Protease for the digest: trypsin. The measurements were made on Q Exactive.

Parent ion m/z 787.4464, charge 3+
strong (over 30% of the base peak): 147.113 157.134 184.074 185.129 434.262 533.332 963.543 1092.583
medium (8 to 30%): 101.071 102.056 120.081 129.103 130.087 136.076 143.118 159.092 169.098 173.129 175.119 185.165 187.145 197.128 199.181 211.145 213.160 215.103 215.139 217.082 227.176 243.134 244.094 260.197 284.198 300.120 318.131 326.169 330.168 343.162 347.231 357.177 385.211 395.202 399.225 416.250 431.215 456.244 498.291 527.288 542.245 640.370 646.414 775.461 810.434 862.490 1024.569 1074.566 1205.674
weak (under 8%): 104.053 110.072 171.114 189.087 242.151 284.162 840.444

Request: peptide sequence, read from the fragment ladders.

A neutral mass of 2359.317 Da follows from the precursor at m/z 787.4464 with charge 3+.

The y series is read from the C-terminus and starts from water plus a proton (19.018):
y1 147.113: +128.095 = K
y2 260.197: +113.084 = L/I
y3 347.231: +87.034 = S
y4 434.262: +87.031 = S
y5 533.332: +99.070 = V
y6 646.414: +113.082 = L/I
y7 775.461: +129.047 = E
y8 862.490: +87.029 = S
y9 963.543: +101.053 = T
y10 1092.583: +129.040 = E
y11 1205.674: +113.091 = L/I
Going from the last y ion to the whole peptide (MH+): 1154.65 = a gap, left open

b ladder as read from the N-terminus, with a proton (1.007) as the base:
b2 185.129: +184.122 = perhaps A + L/I (order unknown)
b3 284.198: +99.069 = V
b4 399.225: +115.027 = D
b5 527.288: +128.063 = Q
b6 640.370: +113.082 = L/I

Between the cleavages of b 640.370 and y 1205.674, by the precursor mass: 515.29 = a gap, left open

These singly charged ions give only part of the sequence: {184.122}VDQL{515.29}LETSELVSSLK. Any L could be I.

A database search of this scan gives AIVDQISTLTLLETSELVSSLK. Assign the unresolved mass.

AI accounts for the 184.122 gap (calc. 184.121).
STLTL accounts for the 515.29 gap (calc. 515.296).
Peptide mass: 2359.310 Da (calculated).

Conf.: 99%
Fragment ions: 101.07 -> immonium Q | 102.06 -> immonium E | 129.10 -> y1-H2O | 130.09 -> y1-NH3 | 147.11 -> y1 | 157.13 -> a2 | 185.13 -> b2 | 185.17 -> internal IV-CO | 187.15 -> internal TL-CO | 189.09 -> internal ST | 197.13 -> internal TL-H2O | 199.18 -> internal LL-CO | 213.16 -> internal IV | 215.10 -> internal VD | 215.14 -> internal TL | 217.08 -> internal SE | 227.18 -> internal LL | 242.15 -> internal QI | 243.13 -> internal LE | 244.09 -> internal DQ | 260.20 -> y2 | 284.20 -> b3 | 300.12 -> internal ETS-H2O | 318.13 -> internal ETS | 330.17 -> internal SEL | 343.16 -> internal VDQ | 347.23 -> y3 | 357.18 -> internal DQI | 399.23 -> b4 | 416.25 -> y4-H2O | 431.22 -> internal LETS | 434.26 -> y4 | 456.24 -> internal IVDQ | 527.29 -> b5 | 533.33 -> y5 | 640.37 -> b6 | 646.41 -> y6 | 775.46 -> y7 | 810.43 -> b8-H2O | 862.49 -> y8 | 963.54 -> y9 | 1024.57 -> b10-H2O | 1074.57 -> y10-H2O | 1092.58 -> y10 | 1205.67 -> y11